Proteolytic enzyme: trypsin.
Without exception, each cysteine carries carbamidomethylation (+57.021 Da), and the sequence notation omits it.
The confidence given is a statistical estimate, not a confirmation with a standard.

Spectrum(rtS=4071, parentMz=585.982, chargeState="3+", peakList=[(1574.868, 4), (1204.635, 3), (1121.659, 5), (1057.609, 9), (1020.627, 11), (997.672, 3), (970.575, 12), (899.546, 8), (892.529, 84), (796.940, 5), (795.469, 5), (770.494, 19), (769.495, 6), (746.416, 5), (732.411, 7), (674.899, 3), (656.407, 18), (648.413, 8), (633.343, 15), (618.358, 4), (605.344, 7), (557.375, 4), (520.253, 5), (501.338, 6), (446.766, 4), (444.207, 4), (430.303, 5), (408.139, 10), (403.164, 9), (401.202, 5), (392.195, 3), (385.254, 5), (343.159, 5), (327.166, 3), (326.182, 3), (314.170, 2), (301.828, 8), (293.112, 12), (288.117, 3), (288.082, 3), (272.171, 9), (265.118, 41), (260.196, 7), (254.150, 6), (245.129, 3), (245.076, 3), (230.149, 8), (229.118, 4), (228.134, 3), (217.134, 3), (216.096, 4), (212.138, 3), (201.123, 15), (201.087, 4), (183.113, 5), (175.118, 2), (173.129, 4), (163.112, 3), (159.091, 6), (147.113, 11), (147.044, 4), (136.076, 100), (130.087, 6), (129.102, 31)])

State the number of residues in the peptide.
The peptide has 15 residues.

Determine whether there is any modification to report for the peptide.
Nope.

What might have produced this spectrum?
#1 YEDLNTKPFFAGLIK (prob. 99%)

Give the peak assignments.
129.102: y1-18, 130.087: y1-17, 136.076: imm. Y, 147.113: y1, 201.123: int DL-28, 212.138: int TK-18, 216.096: int NT, 217.134: int PF-28, 228.134: int LN, 229.118: int DL, 230.149: int TK, 245.076: int ED, 245.129: int PF, 260.196: y2, 265.118: a2, 293.112: b2, 343.159: int DLN, 392.195: int PFF, 408.139: b3, 430.303: y4, 444.207: int DLNT, 446.766: y8(2+), 501.338: y5, 520.253: int PFFAG, 618.358: y11(2+), 648.413: y6, 674.899: y12(2+), 732.411: y13(2+), 795.469: y7, 796.940: y14(2+), 892.529: y8, 1020.627: y9, 1121.659: y10, 1574.868: y14-18

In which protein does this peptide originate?
Nucleoside diphosphate kinase (SMACR_04392, A0A8S8ZKY4), residues 178 to 192.